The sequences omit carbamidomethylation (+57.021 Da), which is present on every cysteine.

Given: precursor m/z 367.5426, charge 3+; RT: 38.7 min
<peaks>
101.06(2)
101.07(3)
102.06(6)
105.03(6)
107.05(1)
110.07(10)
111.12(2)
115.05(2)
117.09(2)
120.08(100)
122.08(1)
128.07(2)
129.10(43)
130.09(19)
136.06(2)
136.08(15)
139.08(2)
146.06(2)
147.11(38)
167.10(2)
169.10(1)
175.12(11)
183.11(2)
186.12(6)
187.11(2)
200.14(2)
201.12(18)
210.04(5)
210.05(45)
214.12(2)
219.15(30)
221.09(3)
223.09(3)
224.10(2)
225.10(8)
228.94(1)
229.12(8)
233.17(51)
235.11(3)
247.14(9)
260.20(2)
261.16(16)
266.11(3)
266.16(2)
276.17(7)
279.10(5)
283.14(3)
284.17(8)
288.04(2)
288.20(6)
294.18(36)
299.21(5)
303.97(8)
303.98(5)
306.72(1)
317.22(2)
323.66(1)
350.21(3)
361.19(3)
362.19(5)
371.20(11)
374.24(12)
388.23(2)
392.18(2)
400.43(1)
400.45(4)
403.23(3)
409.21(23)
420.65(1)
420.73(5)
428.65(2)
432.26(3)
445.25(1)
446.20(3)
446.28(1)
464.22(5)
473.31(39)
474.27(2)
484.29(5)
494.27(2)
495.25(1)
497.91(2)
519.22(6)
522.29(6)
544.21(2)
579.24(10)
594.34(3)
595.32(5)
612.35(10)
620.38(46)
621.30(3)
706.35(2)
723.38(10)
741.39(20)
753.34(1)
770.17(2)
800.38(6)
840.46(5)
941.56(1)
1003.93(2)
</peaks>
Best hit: LFVEQLSHK
Match confidence: 0.99
Mods: none | Molecular formula: C51H81N13O14 | Calculated mass: 1099.6026 Da | Precursor mass error: +3.1 ppm | Matched intensity: 44% | Bonds covered: 8 of 8 | From protein: Phosphofurin acidic cluster sorting protein 2 (Pacs2, Q3V3Q7) | Residues the ladder does not order: none
Interpreted peaks:
147.11	y1
284.17	y2
371.20	y3
484.29	y4
612.35	y5
741.39	y6
840.46	y7
420.73	y7(2+)
494.27	y8(2+)
261.16	b2
129.10	y1-H2O
130.09	y1-NH3
266.16	y2-H2O
594.34	y5-H2O
595.32	y5-NH3
723.38	y6-H2O
362.19	y6-H2O(2+)
233.17	a2
101.07	immonium Q
102.06	immonium E
110.07	immonium H
120.08	immonium F

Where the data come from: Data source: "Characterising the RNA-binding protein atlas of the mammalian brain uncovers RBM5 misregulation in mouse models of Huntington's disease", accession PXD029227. Material from Mus musculus was analysed. Recorded for this sample: material: brain hemisphere dissociated cells; genotype: wild type (R6/2 littermate); treatment: UV cross-linked (254 nm); extract: oligo(dT) pull-down of RNA-bound peptides; method: Q Exactive HF, C18 nanoLC, DDA. Enzymatic digestion was performed using trypsin. Note that fragmentation was by HCD.